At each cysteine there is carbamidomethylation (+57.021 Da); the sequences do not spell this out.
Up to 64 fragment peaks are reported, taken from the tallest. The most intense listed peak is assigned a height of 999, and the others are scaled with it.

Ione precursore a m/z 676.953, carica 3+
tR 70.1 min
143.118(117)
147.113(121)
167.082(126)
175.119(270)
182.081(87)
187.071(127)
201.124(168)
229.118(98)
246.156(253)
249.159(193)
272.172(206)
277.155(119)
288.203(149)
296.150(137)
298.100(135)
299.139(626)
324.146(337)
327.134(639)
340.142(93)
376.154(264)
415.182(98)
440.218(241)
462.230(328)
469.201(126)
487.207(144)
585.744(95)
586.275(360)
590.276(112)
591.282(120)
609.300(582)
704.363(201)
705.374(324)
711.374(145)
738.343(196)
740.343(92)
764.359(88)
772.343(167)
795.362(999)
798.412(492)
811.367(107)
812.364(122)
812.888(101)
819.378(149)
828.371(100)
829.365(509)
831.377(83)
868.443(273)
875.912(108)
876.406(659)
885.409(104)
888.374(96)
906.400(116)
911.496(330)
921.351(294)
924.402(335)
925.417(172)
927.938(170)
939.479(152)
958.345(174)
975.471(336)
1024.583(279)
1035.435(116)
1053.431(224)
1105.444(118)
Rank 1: HWYVGEGM(+15.99)EEGEFSEAR (prob. 0.99)
Monoisotopic mass: 2027.8320 Da
Neutral mass: 2027.837 Da
Peak identities: 175.12 -> y1+, 246.16 -> y2+, 296.15 -> a2+, 324.15 -> b2+, 415.18 -> b7++, 462.23 -> y4+, 469.20 -> b3-H2O+, 487.21 -> b3+, 586.28 -> b4+, 591.28 -> y5-H2O+, 609.30 -> y5+, 738.34 -> y6+, 772.34 -> b6+, 795.36 -> y7+, 829.37 -> b7+, 906.40 -> y8-H2O+, 924.40 -> y8+, 1035.44 -> y9-H2O+, 1053.43 -> y9+, 1105.44 -> b9+

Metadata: The sample originates from Homo sapiens. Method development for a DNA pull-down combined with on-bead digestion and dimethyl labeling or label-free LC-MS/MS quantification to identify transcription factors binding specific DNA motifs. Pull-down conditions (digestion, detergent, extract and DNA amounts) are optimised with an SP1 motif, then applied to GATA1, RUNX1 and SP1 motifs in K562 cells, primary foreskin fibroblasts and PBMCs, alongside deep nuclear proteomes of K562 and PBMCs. Recorded for this sample: material: peripheral blood mononuclear cell nuclear extract; treatment: none (nuclear proteome); extract: nuclear extract, FASP digest; method: label-free, SAX fractionation; fraction: SAX pH 3. The technique used to fragment the peptides was HCD.